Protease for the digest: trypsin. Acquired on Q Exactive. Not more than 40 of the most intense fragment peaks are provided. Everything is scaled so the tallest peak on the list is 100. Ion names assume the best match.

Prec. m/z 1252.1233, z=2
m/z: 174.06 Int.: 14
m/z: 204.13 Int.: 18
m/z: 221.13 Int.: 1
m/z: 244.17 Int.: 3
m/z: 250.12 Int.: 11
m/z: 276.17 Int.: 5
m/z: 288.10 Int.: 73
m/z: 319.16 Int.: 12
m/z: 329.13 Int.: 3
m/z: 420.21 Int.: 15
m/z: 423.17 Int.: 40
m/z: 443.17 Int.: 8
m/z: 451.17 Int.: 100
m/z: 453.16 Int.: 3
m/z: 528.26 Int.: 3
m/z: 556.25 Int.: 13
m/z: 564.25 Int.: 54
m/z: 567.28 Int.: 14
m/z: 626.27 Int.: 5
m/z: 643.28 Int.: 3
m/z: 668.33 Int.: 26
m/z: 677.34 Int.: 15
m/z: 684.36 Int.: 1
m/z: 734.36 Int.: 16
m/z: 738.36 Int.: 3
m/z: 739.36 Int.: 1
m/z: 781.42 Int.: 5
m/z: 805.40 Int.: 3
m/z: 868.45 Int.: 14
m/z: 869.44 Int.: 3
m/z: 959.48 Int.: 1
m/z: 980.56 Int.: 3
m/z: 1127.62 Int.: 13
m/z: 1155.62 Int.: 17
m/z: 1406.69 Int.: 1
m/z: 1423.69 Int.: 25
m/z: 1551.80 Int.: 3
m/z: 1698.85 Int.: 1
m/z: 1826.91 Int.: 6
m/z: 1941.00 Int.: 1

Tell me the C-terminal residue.
Lysine [K].

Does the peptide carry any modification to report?
Yes, the peptide has acetylation on the N-terminus and carbamidomethylation on C12.

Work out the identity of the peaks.
204.13: y2
319.16: y3
420.21: y4
567.28: y5
668.33: y6
781.42: y7
868.45: y8
1423.69: y13
1551.80: y14
1698.85: y15
1826.91: y17
174.06: b1
288.10: b2
451.17: b3
564.25: b4
677.34: b5
734.36: b6
805.40: b7
423.17: a3
276.17: FK internal
329.13: PAC(cam) internal
443.17: PAC(cam)N internal
556.25: PAC(cam)NI internal
643.28: PAC(cam)NIS internal

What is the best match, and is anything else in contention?
(ac)-MNYLLGAFKPAC(cam)NISITFTDGK (high, 99%)

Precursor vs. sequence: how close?
Against the calculated m/z of 1252.1216, the error is +1.3 ppm.

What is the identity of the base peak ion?
At m/z 451.17: b3, corresponding to the first 3 residues (MNY), charge 1+.

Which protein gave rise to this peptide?
Vacuolar protein sorting-associated protein 26A (VPS26A, Q9FJD0), residues 1 to 22.

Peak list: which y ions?
y2, y3, y4, y5, y6, y7, y8, y13, y14, y15 and y17.